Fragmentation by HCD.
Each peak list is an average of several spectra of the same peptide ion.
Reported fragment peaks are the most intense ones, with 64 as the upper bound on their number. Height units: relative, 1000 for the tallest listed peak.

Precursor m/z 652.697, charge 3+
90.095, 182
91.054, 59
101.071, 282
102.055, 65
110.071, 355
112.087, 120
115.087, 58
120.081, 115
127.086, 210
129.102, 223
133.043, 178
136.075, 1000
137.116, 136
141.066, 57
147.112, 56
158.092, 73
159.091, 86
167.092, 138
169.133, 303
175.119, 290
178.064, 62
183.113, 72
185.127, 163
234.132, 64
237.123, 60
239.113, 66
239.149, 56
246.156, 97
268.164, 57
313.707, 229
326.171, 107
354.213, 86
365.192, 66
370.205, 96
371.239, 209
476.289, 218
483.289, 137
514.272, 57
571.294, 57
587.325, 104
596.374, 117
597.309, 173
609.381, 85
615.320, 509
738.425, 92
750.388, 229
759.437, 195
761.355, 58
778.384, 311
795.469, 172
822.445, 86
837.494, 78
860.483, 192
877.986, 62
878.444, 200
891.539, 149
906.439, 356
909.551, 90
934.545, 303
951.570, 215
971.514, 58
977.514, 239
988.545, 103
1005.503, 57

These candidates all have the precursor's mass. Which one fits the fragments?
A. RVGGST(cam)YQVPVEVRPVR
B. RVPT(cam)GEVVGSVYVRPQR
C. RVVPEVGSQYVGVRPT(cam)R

Option A. Looking at matched b and y ions, we get 10 for A, 1 for B and 2 for C.

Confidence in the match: 99%
Labelled peaks: 175.119 y1 | 371.239 y3 | 313.707 y5(2+) | 951.570 y8 | 476.289 y8(2+) | 822.445 y14(2+) | 615.320 b6 | 778.384 b7 | 906.439 b8 | 1005.503 b9 | 158.092 y1-17 | 354.213 y3-17 | 609.381 y5-17 | 738.425 y6-17 | 837.494 y7-17 | 934.545 y8-17 | 239.149 b2-17 | 120.081 b2-17(2+) | 597.309 b6-18 | 761.355 b7-17 | 587.325 a6 | 750.388 a7 | 878.444 a8 | 977.514 a9 | 326.171 internal PVE | 101.071 Imm-Q | 102.055 Imm-E | 112.087 Imm-R-17 | 136.075 Imm-Y